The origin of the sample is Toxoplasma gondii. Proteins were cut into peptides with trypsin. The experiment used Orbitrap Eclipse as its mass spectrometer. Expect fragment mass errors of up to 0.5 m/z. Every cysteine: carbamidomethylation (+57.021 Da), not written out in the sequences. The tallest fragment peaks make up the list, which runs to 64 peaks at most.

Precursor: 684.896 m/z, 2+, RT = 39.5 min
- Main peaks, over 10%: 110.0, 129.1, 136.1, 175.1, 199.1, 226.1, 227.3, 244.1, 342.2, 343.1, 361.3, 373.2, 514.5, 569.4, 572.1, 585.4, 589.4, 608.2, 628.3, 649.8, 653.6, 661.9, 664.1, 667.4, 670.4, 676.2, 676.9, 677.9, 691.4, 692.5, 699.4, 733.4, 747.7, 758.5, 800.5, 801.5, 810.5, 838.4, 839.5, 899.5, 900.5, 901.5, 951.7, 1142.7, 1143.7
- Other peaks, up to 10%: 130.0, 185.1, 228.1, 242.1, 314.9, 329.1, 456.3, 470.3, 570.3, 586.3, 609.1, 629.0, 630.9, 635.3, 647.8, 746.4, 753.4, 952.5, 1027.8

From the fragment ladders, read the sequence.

With a charge of 2+, the precursor at m/z 684.896 amounts to 1367.777 Da as a neutral molecule.

y ladder (C-terminus first), start = water + proton (19.018):
y1 175.1: +156.1 = R
y3 373.2: +198.1 = perhaps P + T, or V + V (order unknown)
y5 585.4: +212.2 = perhaps D + P, or L/I + V (order unknown)
y6 699.4: +114.0 = N
y7 800.5: +101.1 = T
y8 899.5: +99.0 = V
y10 1142.7: +243.2 = perhaps D + K/Q, or E + N, or G + W, or R + S (order unknown)
MH+ - last y ion: 226.1 = perhaps E + P, or L/I + L/I (order unknown)

b series, N-terminal end first, starting from the mass of a proton (1.007):
b2 227.3: +226.3 = perhaps E + P, or L/I + L/I (order unknown)
b3 342.2: +114.9 = D
b5 569.4: +227.2 = perhaps A + R, or K/Q + V, or L/I + N (order unknown)
b6 670.4: +101.0 = T

The complement of y 899.5 lies 128.1 from b 342.2: K/Q

These steps get as far as [226.3 Da]D(K/Q)VTN[212.2 Da][198.1 Da]R, leaving the gaps open.

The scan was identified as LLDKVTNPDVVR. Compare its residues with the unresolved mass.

The gap of 226.3 is LL, calculated 226.168.
The gap of 212.2 is PD, calculated 212.080.
The gap of 198.1 is VV, calculated 198.137.
Total: 1367.777 Da calculated, 1367.777 Da from the precursor.

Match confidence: 99%
Peaks accounted for: y1 (175.1), a2 (199.1), b2 (227.3), b3 (342.2), y3 (373.2), b4 or y4-H2O (470.3), y9++ (514.5), b5 (569.4), b5 iso1 (570.3), y10++ (572.1), y5 (585.4), y5 iso1 (586.3), b6 (670.4), prec-H2O++ (676.2), y6 (699.4), y7 (800.5), y7 iso1 (801.5), y8 (899.5), y8 iso1 (900.5), y10 (1142.7), y10 iso1 (1143.7)